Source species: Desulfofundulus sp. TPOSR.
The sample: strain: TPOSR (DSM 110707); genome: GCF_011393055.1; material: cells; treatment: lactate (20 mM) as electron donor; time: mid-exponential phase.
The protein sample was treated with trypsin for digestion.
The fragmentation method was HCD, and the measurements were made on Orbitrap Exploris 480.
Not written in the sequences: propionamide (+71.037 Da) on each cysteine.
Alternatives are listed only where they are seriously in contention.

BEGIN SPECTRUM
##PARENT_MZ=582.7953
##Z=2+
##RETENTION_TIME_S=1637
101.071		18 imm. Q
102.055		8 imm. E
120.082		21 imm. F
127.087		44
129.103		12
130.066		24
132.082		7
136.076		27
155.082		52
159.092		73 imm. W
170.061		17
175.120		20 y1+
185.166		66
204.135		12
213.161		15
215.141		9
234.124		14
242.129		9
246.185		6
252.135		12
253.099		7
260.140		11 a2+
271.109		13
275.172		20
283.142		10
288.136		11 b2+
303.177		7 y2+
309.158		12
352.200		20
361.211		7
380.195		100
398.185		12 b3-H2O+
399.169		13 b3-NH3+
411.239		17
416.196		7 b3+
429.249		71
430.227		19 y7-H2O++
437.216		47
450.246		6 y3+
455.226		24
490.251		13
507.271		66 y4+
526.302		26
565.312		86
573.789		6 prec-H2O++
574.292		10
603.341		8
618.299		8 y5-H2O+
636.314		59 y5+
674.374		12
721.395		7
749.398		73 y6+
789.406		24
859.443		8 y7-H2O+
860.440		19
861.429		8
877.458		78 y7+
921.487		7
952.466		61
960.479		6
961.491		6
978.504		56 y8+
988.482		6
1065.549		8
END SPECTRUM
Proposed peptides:
* WTQLEGFQR (confidence 99%)
Modifications: none
Theoretical neutral mass: 1163.5724 Da
Intensity explained: 37%
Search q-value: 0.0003
Protein match: DUF499 domain-containing protein (GFC01_12375, A0A6N7ISI3)
Position in protein: 362-370
Order taken from the database: none
Further peaks fit a co-eluting peptide: VIYDAIEDVK (2+, m/z 582.82): 213.161 -> b2+ | 246.185 -> y2+ | 361.211 -> y3+ | 490.251 -> y4+ | 603.341 -> y5+ | 674.374 -> y6+ | 789.406 -> y7+ | 952.466 -> y8+ | 1065.549 -> y9+